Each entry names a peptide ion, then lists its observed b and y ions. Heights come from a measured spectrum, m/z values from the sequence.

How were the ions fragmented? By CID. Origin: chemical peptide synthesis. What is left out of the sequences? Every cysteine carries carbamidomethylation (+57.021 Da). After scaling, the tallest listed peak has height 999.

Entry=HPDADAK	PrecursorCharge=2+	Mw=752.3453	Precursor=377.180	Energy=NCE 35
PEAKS
147.113;91 "y(1)" | 211.095;5 "b(4)^2" | 218.150;999 "y(2)" | 235.119;164 "b(2)" | 260.124;6 "y(5)^2" | 304.127;3 "b(6)^2" | 308.650;98 "y(6)^2" | 333.177;169 "y(3)" |
350.146;97 "b(3)" | 404.214;49 "y(4)" | 519.241;116 "y(5)" | 536.210;947 "b(5)" | 607.247;75 "b(6)" | 616.294;318 "y(6)"
$$$$

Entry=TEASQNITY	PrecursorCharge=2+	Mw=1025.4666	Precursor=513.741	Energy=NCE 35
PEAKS
182.081;576 "y(1)" | 231.098;51 "b(2)" | 283.129;745 "y(2)" | 302.135;50 "b(3)" | 389.167;46 "b(4)" | 396.213;93 "y(3)" | 517.225;3 "b(5)" | 631.268;105 "b(6)" |
638.314;31 "y(5)" | 725.346;43 "y(6)" | 744.352;879 "b(7)" | 796.384;26 "y(7)" | 845.400;999 "b(8)"
$$$$

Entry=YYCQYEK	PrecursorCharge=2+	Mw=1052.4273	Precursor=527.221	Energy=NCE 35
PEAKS
276.155;16 "y(2)" | 284.142;1 "y(4)^2" | 327.134;161 "b(2)" | 364.158;15 "y(5)^2" | 439.219;36 "y(3)" | 445.689;35 "y(6)^2" | 487.165;56 "b(3)" | 567.277;77 "y(4)" |
615.223;15 "b(4)" | 727.308;999 "y(5)" | 778.286;21 "b(5)" | 890.371;129 "y(6)" | 907.329;63 "b(6)"
$$$$

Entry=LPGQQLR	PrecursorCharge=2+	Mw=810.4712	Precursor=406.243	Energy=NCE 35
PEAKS
175.119;15 "y(1)" | 211.144;32 "b(2)" | 268.166;6 "b(3)" | 272.664;5 "y(4)^2" | 288.203;12 "y(2)" | 301.174;9 "y(5)^2" | 349.701;999 "y(6)^2" | 416.262;28 "y(3)" |
524.283;7 "b(5)" | 544.320;18 "y(4)" | 601.342;179 "y(5)" | 637.367;8 "b(6)" | 698.394;68 "y(6)"
$$$$

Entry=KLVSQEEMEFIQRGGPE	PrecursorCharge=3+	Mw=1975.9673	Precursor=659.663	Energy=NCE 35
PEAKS
242.186;18 "b(2)" | 245.113;196 "y(2)" | 258.132;17 "y(5)^2" | 302.135;24 "y(3)" | 322.162;21 "y(6)^2" | 341.255;39 "b(3)" | 343.198;15 "b(6)^2" | 359.156;105 "y(4)" |
378.704;24 "y(7)^2" | 428.287;10 "b(4)" | 452.238;70 "y(8)^2" | 473.239;42 "b(8)^2" | 515.257;182 "y(5)" | 537.760;105 "b(9)^2" | 556.345;36 "b(5)" | 582.279;38 "y(10)^2" |
611.295;345 "b(10)^2" | 643.316;368 "y(6)" | 667.837;53 "b(11)^2" | 685.388;29 "b(6)" | 711.322;14 "y(12)^2" | 731.866;188 "b(12)^2" | 756.400;103 "y(7)" | 775.351;19 "y(13)^2" |
809.917;728 "b(13)^2" | 814.430;71 "b(7)" | 818.867;34 "y(14)^2" | 838.427;145 "b(14)^2" | 866.938;999 "b(15)^2" | 868.401;462 "y(15)^2" | 903.468;63 "y(8)" | 915.464;564 "b(16)^2" |
924.943;324 "y(16)^2" | 945.471;37 "b(8)" | 1032.511;18 "y(9)" | 1074.514;79 "b(9)" | 1163.551;3 "y(10)" | 1221.582;35 "b(10)" | 1292.594;1 "y(11)" | 1334.666;16 "b(11)"
$$$$

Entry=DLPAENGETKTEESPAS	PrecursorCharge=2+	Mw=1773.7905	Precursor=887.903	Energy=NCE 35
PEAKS
274.140;70 "y(3)" | 326.171;3 "b(3)" | 361.172;72 "y(4)" | 397.208;10 "b(4)" | 475.227;1 "y(9)^2" | 490.214;14 "y(5)" | 526.251;20 "b(5)" | 528.254;1 "b(10)^2" |
568.259;1 "y(11)^2" | 619.257;16 "y(6)" | 625.281;2 "y(12)^2" | 640.294;12 "b(6)" | 643.299;1 "b(12)^2" | 689.802;5 "y(13)^2" | 697.315;10 "b(7)" | 707.820;11 "b(13)^2" |
720.305;50 "y(7)" | 725.321;1 "y(14)^2" | 751.336;28 "b(14)^2" | 773.847;999 "y(15)^2" | 799.863;31 "b(15)^2" | 826.358;162 "b(8)" | 830.389;29 "y(16)^2" | 835.381;180 "b(16)^2" |
848.400;56 "y(8)" | 927.405;38 "b(9)" | 949.447;60 "y(9)" | 1055.500;52 "b(10)" | 1078.490;18 "y(10)" | 1135.511;53 "y(11)" | 1156.548;32 "b(11)" | 1249.554;56 "y(12)" |
1285.591;55 "b(12)" | 1378.597;20 "y(13)" | 1414.633;170 "b(13)" | 1449.634;7 "y(14)" | 1501.665;298 "b(14)" | 1546.687;8 "y(15)"
$$$$

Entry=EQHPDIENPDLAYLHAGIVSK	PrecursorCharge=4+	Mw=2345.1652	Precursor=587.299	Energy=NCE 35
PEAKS
198.087;1 "b(3)^2" | 234.145;5 "y(2)" | 237.810;3 "y(7)^3" | 252.163;1 "y(5)^2" | 258.108;8 "b(2)" | 304.127;3 "b(5)^2" | 329.859;3 "y(9)^3" | 333.213;10 "y(3)" |
353.538;3 "y(10)^3" | 356.211;18 "y(7)^2" | 360.669;5 "b(6)^2" | 391.233;13 "y(11)^3" | 395.167;26 "b(3)" | 412.753;27 "y(8)^2" | 425.190;57 "b(7)^2" | 429.575;4 "y(12)^3" |
446.297;3 "y(4)" | 461.926;999 "y(13)^3" | 482.212;80 "b(8)^2" | 492.220;2 "b(4)" | 494.285;154 "y(9)^2" | 499.940;239 "y(14)^3" | 503.319;17 "y(5)" | 529.803;109 "y(10)^2" |
530.738;95 "b(9)^2" | 542.954;20 "y(15)^3" | 574.356;129 "y(6)" | 607.247;18 "b(5)" | 615.292;13 "b(16)^3" | 634.299;6 "b(17)^3" | 643.859;120 "y(12)^2" | 644.794;57 "b(11)^2" |
651.342;43 "y(18)^3" | 680.312;16 "b(12)^2" | 692.385;791 "y(13)^2" | 697.029;10 "y(19)^3" | 705.016;9 "b(19)^3" | 711.415;54 "y(7)" | 720.331;55 "b(6)" | 734.027;2 "b(20)^3" |
749.407;284 "y(14)^2" | 761.844;7 "b(13)^2" | 813.928;38 "y(15)^2" | 818.386;6 "b(14)^2" | 824.499;26 "y(8)" | 849.374;58 "b(7)" | 870.470;6 "y(16)^2" | 963.417;87 "b(8)" |
976.510;1 "y(18)^2" | 987.562;8 "y(9)" | 1007.487;3 "b(18)^2" | 1058.599;3 "y(10)" | 1060.469;2 "b(9)" | 1175.496;1 "b(10)" | 1286.710;1 "y(12)"
$$$$

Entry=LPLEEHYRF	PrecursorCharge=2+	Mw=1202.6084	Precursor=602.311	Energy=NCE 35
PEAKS
211.144;41 "b(2)" | 311.658;10 "y(4)^2" | 322.187;40 "y(2)" | 324.228;38 "b(3)" | 360.190;27 "b(6)^2" | 376.180;16 "y(5)^2" | 440.701;63 "y(6)^2" | 441.721;6 "b(7)^2" |
453.271;55 "b(4)" | 485.251;119 "y(3)" | 497.243;195 "y(7)^2" | 519.772;602 "b(8)^2" | 545.769;999 "y(8)^2" | 582.313;45 "b(5)" | 622.310;124 "y(4)" | 719.372;57 "b(6)" |
751.352;125 "y(5)" | 880.395;134 "y(6)" | 882.436;37 "b(7)" | 993.479;121 "y(7)" | 1038.537;36 "b(8)" | 1090.532;34 "y(8)"
$$$$

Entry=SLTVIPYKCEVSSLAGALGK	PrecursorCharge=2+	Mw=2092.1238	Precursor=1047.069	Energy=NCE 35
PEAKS
302.171;7 "b(3)" | 317.218;21 "y(3)" | 388.255;21 "y(4)" | 401.239;53 "b(4)" | 445.277;46 "y(5)" | 514.324;37 "b(5)" | 516.290;54 "y(11)^2" | 516.314;54 "y(6)" |
596.306;5 "y(12)^2" | 596.308;5 "b(10)^2" | 611.376;8 "b(6)" | 629.398;27 "y(7)" | 645.842;7 "b(11)^2" | 660.353;29 "y(13)^2" | 689.358;4 "b(12)^2" | 716.430;45 "y(8)" |
732.874;10 "b(13)^2" | 741.885;18 "y(14)^2" | 774.440;14 "b(7)" | 789.416;11 "b(14)^2" | 790.411;251 "y(15)^2" | 803.462;114 "y(9)" | 846.953;161 "y(16)^2" | 853.445;19 "b(16)^2" |
888.964;14 "b(17)^2" | 896.487;21 "y(17)^2" | 902.531;58 "y(10)" | 902.535;58 "b(8)" | 945.506;13 "b(18)^2" | 947.011;117 "y(18)^2" | 974.016;15 "b(19)^2" | 1003.553;40 "y(19)^2" |
1031.573;60 "y(11)" | 1062.565;12 "b(9)" | 1191.604;186 "y(12)" | 1191.608;186 "b(10)" | 1290.676;40 "b(11)" | 1319.699;66 "y(13)" | 1377.708;48 "b(12)" | 1464.740;20 "b(13)" |
1482.762;36 "y(14)" | 1577.824;26 "b(14)" | 1579.815;999 "y(15)" | 1648.861;23 "b(15)" | 1692.899;80 "y(16)" | 1705.883;7 "b(16)" | 1776.920;27 "b(17)" | 1791.967;6 "y(17)" |
1890.004;23 "b(18)" | 1947.026;4 "b(19)"
$$$$

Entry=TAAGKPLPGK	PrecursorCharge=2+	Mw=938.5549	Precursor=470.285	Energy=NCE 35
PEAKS
147.113;40 "y(1)" | 173.092;223 "b(2)" | 204.134;40 "y(2)" | 215.126;23 "b(5)^2" | 244.129;76 "b(3)" | 256.166;15 "y(5)^2" | 301.151;316 "b(4)" | 301.187;316 "y(3)" |
320.195;5 "b(7)^2" | 320.213;5 "y(6)^2" | 348.724;40 "y(7)^2" | 368.721;29 "b(8)^2" | 384.242;999 "y(8)^2" | 397.232;18 "b(9)^2" | 414.271;64 "y(4)" | 419.761;250 "y(9)^2" |
429.246;95 "b(5)" | 511.324;348 "y(5)" | 526.298;68 "b(6)" | 639.382;271 "b(7)" | 639.419;271 "y(6)" | 696.440;303 "y(7)" | 736.435;8 "b(8)" | 767.477;579 "y(8)" |
793.457;92 "b(9)" | 838.515;11 "y(9)"
$$$$